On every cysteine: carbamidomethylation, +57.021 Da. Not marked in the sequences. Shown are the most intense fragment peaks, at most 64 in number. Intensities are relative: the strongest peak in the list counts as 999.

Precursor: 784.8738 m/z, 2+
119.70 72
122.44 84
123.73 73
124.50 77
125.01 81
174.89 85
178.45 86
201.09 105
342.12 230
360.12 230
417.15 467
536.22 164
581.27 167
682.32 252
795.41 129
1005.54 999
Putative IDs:
1. (-17.03)-QTM(+15.99)GFPLLTYQDR | 0.99
Elemental formula: C70H105N17O22S; Calculated mass: 1567.7341 Da; Mass error: -0.7 ppm; Explained intensity: 71%; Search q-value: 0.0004; Protein match: DNA-directed RNA polymerase I subunit RPA2 (POLR1B, Q9H9Y6); Residues: 694-706; Species: Homo sapiens; Precursor neutral mass: 1567.733 Da; Order taken from the database: Q1-M3, P6-L8, Y10-R13
Peak identities: 342.12 b3-H2O+, 360.12 b3+, 417.15 b4+, 581.27 y4+, 682.32 y5+, 1005.54 y8+

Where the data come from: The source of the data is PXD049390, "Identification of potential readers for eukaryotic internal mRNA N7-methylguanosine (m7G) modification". The specimen is from Homo sapiens. Recorded for this sample: strain: HepG2; material: cell lysate; extract: biotinylated RNA probe streptavidin pull-down; fraction: gel band 03. Proteins were proteolysed with trypsin. Spectrometer: Orbitrap Fusion Lumos.